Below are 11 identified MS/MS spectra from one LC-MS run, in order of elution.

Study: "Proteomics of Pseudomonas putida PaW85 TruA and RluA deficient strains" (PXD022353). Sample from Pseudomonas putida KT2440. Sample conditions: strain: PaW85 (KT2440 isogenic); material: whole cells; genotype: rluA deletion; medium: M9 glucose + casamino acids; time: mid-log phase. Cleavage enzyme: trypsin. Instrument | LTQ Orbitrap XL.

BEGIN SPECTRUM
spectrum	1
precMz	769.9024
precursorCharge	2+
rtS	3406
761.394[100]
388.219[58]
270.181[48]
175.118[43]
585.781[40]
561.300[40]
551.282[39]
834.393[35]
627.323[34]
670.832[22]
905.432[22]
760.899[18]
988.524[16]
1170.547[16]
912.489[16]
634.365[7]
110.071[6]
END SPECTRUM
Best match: VVAVHQAPADYPSGK
ID confidence: 0.99
Calculated mass: 1537.7889 Da; Protein: PhnB-like domain-containing protein (PP_3629, Q88GT8); Protein's organism: Pseudomonas putida; Stretches of unproven order: H5-Q6, P8-D10, P12-K15
What each peak is:
388.22,y4
551.28,y5
834.39,y8
905.43,y9
1170.55,y11
585.78,y11(2+)
670.83,y13(2+)
270.18,b3
634.37,b6
988.52,b10
760.90,precursor-18(2+)
761.39,precursor-17(2+)
110.07,Imm-H

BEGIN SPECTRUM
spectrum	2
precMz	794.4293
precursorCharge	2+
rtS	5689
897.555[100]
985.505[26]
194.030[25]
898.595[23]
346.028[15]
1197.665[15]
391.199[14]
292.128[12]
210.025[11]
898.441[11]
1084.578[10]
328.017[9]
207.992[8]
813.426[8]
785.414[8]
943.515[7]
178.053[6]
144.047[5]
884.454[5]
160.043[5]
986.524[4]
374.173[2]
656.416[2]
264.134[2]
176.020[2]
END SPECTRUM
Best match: QYVLVTAGGHGSLGTK
ID confidence: 0.90
Calculated mass: 1586.8417 Da; Protein: Quinoprotein glucose dehydrogenase (gcd, Q88MX4); Protein's organism: Pseudomonas putida; Stretches of unproven order: Q1-Y2, G8-K16
What each peak is:
813.43,y9
884.45,y10
985.51,y11
1084.58,y12
1197.67,y13
292.13,b2
391.20,b3
374.17,b3-17
264.13,a2
785.41,precursor-18(2+)

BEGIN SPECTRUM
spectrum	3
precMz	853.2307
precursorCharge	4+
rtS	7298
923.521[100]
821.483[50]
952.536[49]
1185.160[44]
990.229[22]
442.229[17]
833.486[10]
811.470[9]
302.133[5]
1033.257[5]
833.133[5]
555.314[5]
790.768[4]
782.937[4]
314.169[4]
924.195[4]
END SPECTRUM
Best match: LAEQLSTAVKPLANQPAIAEEAPKKPAAPTQVK
ID confidence: 0.85
Calculated mass: 3408.8981 Da; Protein: ABC-type transport auxiliary lipoprotein component domain-containing protein (PP_4911, Q88DB6); Protein's organism: Pseudomonas putida; Stretches of unproven order: L1-E3, S6-V9, P11-Q15, P16-I18, A19-K25, P26-K33
What each peak is:
811.47,y8
1185.16,y23(2+)
833.13,y24(3+)
952.54,y28(3+)
990.23,y29(3+)
314.17,b3
442.23,b4
555.31,b5
782.94,b15(2+)
923.52,b18(2+)

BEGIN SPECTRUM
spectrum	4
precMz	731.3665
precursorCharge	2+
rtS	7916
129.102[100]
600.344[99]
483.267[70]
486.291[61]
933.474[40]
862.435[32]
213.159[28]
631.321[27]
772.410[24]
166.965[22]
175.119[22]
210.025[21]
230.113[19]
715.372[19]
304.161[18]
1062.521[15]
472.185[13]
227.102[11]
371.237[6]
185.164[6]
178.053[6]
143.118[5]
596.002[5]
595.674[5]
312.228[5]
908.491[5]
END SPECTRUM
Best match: GLTQEAFDPAASVR
ID confidence: 0.90
Calculated mass: 1460.7260 Da; Protein: Transcriptional regulator, Cro/CI family (PP_1935, Q88LJ6); Protein's organism: Pseudomonas putida; Stretches of unproven order: G1-Q4, P9-V13
What each peak is:
175.12,y1
600.34,y6
715.37,y7
862.44,y8
933.47,y9
1062.52,y10
143.12,a2
230.11,internal-AAS

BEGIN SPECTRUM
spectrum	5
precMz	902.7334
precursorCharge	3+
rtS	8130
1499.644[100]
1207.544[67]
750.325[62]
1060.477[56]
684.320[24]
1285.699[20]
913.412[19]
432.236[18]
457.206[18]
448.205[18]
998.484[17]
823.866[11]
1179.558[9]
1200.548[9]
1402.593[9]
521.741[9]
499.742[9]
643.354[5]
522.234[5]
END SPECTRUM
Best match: GSRPDANNTFFPSDSDGSAVHDWAR
ID confidence: 0.90
Calculated mass: 2705.1855 Da; Protein: Outer-membrane porin E (oprE, Q88R99); Protein's organism: Pseudomonas putida; Stretches of unproven order: G1-T9, S13-D14, S15-D16, G17-V20, H21-D22, W23-R25
What each peak is:
432.24,y3
684.32,y5
998.48,y9
499.74,y9(2+)
1200.55,y11
1402.59,y13
1499.64,y14
750.33,y14(2+)
823.87,y15(2+)
913.41,b9
457.21,b9(2+)
1060.48,b10
1207.54,b11
448.21,b9-18(2+)
521.74,b10-18(2+)
522.23,b10-17(2+)

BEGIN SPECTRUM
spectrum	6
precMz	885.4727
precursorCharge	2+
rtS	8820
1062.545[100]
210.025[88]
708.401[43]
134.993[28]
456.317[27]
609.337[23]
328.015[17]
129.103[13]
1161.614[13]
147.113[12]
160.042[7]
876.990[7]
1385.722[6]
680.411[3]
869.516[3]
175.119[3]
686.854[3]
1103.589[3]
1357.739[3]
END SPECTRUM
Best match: ITGISHVPYNDLEALK
ID confidence: 0.90
Calculated mass: 1768.9359 Da; Protein: Acetylornithine aminotransferase (argD, P59319); Protein's organism: Pseudomonas putida; Stretches of unproven order: I1-H6, P8-L15
What each peak is:
147.11,y1
1062.55,y9
1161.61,y10
609.34,b6
708.40,b7
129.10,y1-18
680.41,a7

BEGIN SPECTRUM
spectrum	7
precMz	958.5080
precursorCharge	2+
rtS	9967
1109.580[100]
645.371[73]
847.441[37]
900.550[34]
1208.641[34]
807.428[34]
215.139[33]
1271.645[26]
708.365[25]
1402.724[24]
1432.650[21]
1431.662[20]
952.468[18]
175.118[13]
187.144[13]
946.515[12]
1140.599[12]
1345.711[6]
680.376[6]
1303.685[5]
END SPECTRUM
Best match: TLVEAGHVYVAMPPLYR
ID confidence: 0.99
Calculated mass: 1915.0026 Da; Protein: DNA topoisomerase 4 subunit B (parE, Q88DB2); Protein's organism: Pseudomonas putida; Stretches of unproven order: T1-L2, V3-A5, P13-Y16
What each peak is:
175.12,y1
645.37,y5
847.44,y7
946.52,y8
1109.58,y9
1208.64,y10
1345.71,y11
1402.72,y12
215.14,b2
708.37,b7
807.43,b8
1140.60,b11
1271.65,b12
187.14,a2

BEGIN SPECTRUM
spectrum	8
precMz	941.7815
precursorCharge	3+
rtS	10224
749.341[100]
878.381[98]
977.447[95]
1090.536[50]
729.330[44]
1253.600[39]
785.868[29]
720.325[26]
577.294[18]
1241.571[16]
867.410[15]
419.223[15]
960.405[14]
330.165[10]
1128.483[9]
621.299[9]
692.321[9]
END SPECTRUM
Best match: LADC[+57.0215]QEKDPALSELYLVEGDSAGGSAK
ID confidence: 0.90
Calculated mass: 2822.3280 Da; Stretches of unproven order: L1-D8, P9-A10, S12-E13, S21-A22, G23-K27
What each peak is:
419.22,y5
577.29,y7
692.32,y8
749.34,y9
878.38,y10
977.45,y11
1090.54,y12
1253.60,y13
960.41,b8
1128.48,b10
1241.57,b11
621.30,b11(2+)
729.33,b13(2+)
785.87,b14(2+)
867.41,b15(2+)
720.33,b13-18(2+)
330.17,internal-LSE

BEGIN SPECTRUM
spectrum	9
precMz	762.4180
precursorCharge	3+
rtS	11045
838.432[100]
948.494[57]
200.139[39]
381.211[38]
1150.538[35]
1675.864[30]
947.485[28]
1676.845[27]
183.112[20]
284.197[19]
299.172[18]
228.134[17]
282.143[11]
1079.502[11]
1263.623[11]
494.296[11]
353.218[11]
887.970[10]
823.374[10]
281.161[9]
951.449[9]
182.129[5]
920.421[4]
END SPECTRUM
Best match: QVAVLVPTTLLAQQHYNSFR
ID confidence: 0.90
Calculated mass: 2284.2328 Da; Protein: Transcription-repair-coupling factor (mfd, Q88KZ1); Protein's organism: Pseudomonas putida; Stretches of unproven order: Q1-V2, V4-L5, P7-L10, Q14-R20
What each peak is:
951.45,y7
1079.50,y8
1150.54,y9
1263.62,y10
1675.86,y14
838.43,y14(2+)
887.97,y15(2+)
228.13,b2
299.17,b3
281.16,b3-18
282.14,b3-17
381.21,b4-17
494.30,b5-17
200.14,a2
284.20,internal-AVL

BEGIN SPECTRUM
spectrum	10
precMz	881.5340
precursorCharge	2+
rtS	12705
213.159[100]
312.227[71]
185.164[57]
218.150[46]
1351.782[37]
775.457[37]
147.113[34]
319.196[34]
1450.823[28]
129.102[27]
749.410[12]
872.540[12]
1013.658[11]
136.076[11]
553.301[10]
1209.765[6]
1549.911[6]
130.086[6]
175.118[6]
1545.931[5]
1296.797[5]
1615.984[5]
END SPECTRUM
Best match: LVVVGYLRLPVSFTAK
ID confidence: 0.99
Calculated mass: 1761.0553 Da; Protein: Glycosyl transferase (PP_1786, Q88LZ0); Protein's organism: Pseudomonas putida; Stretches of unproven order: L1-V2, G5-L9, P10-V11
What each peak is:
147.11,y1
218.15,y2
319.20,y3
553.30,y5
749.41,y7
1351.78,y12
1450.82,y13
1549.91,y14
775.46,y14(2+)
213.16,b2
312.23,b3
1013.66,b9
1209.77,b11
1296.80,b12
1615.98,b15
129.10,y1-18
130.09,y1-17
185.16,a2
872.54,precursor-18(2+)
136.08,Imm-Y

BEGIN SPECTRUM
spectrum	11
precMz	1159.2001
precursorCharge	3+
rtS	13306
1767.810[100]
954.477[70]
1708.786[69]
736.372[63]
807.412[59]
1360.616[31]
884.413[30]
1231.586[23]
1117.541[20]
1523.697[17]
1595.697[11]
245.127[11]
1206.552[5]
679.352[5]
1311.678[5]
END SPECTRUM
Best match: LHTELGYGDGYGSTSGLPFYENYFAGGFNSVR
ID confidence: 0.90
Calculated mass: 3474.5793 Da; Stretches of unproven order: L1-Y11, G12-G16, P18-F19, G27-R32
What each peak is:
679.35,y6
736.37,y7
807.41,y8
954.48,y9
1117.54,y10
1231.59,y11
1360.62,y12
1523.70,y13
1767.81,y15
884.41,y15(2+)
1206.55,b11
1595.70,b16
1708.79,b17
245.13,internal-PF